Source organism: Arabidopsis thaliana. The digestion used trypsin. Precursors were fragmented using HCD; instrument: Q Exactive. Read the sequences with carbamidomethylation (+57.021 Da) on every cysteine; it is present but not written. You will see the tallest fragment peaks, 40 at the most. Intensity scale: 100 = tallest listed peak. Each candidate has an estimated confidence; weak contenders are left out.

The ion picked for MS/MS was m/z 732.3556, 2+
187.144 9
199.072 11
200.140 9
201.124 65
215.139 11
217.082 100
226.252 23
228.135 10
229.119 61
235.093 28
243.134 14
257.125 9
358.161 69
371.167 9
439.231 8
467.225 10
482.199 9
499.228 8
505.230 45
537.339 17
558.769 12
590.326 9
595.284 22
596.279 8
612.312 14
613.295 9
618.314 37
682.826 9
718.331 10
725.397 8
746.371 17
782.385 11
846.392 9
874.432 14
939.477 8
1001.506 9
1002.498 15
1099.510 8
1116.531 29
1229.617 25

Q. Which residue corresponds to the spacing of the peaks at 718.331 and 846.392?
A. The interval measures 128.061 and matches glutamine (Q), residue mass 128.059.

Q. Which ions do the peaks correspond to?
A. y2 +ES (235.093), y6 (718.331), y7 +Q (846.392), b2 +DL (229.119), b3 +E (358.161), b4 +F (505.230), b5 +L (618.314), b6 +Q (746.371), b7 +Q (874.432), b8 +Q (1002.498), b9 +N (1116.531), b10 +I (1229.617), y2-H2O (217.082), b9-NH3 (1099.510), a2 (201.124), int. NI-CO (200.140), int. LE-CO (215.139), int. NI (228.135), int. LE (243.134), int. QQ (257.125), int. QQN (371.167), int. QQQN (499.228)

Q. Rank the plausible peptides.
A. DLEFLQQQNIES
ID confidence: 99%

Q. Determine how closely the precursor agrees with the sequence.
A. Error +1.8 ppm vs. calculated m/z 732.3543.

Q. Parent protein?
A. Photosystem I assembly factor PSA3, chloroplastic (PSA3, Q9M3C6), residues 266 to 277 (other genes whose proteins hold it: 1).

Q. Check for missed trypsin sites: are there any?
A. No missed sites.